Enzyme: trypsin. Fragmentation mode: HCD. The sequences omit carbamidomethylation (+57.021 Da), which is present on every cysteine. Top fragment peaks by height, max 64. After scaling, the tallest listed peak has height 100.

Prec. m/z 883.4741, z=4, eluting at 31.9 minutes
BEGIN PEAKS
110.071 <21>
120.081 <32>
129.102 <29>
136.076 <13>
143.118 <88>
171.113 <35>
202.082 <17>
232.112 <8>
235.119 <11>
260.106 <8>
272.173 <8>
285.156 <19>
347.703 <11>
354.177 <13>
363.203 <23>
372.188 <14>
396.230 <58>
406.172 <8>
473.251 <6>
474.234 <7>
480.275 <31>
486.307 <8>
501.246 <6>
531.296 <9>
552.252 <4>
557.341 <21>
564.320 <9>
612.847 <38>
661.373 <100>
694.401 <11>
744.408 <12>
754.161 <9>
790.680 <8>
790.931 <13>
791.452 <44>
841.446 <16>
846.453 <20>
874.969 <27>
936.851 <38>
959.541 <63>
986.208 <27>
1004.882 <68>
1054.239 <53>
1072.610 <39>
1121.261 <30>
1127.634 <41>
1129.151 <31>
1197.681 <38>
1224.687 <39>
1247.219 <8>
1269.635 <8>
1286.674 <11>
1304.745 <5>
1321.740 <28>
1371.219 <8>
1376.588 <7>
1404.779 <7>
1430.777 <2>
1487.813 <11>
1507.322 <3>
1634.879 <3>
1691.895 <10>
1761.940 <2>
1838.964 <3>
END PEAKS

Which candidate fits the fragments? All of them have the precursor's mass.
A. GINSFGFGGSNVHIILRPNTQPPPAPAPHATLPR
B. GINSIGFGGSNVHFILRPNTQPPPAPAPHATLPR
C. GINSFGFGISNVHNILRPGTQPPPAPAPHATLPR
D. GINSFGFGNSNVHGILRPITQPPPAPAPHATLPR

Which one? A, GINSFGFGGSNVHIILRPNTQPPPAPAPHATLPR.

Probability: 99%
What each peak is: immonium H 110.071 | immonium F 120.081 | a2 143.118 | b2 171.113 | internal NS 202.082 | internal PH 235.119 | y2 272.173 | b3 285.156 | y6²⁺ 347.703 | b4-H2O 354.177 | internal PPPA 363.203 | b4 372.188 | y7²⁺ 396.230 | internal NSFG 406.172 | y9²⁺ 480.275 | y4 486.307 | b5-H2O 501.246 | internal PPPAPA 531.296 | y5 557.341 | y11²⁺ 564.320 | y12²⁺ 612.847 | y13²⁺ 661.373 | y6 694.401 | y7 791.452 | y27³⁺ 936.851 | y9 959.541 | y29³⁺ 1004.882 | y20²⁺ 1072.610 | y11 1127.634 | y21²⁺ 1129.151 | y22²⁺ 1197.681 | y12 1224.687 | y23²⁺ 1247.219 | b25²⁺ 1286.674 | y13 1321.740 | y27²⁺ 1404.779 | y17 1761.940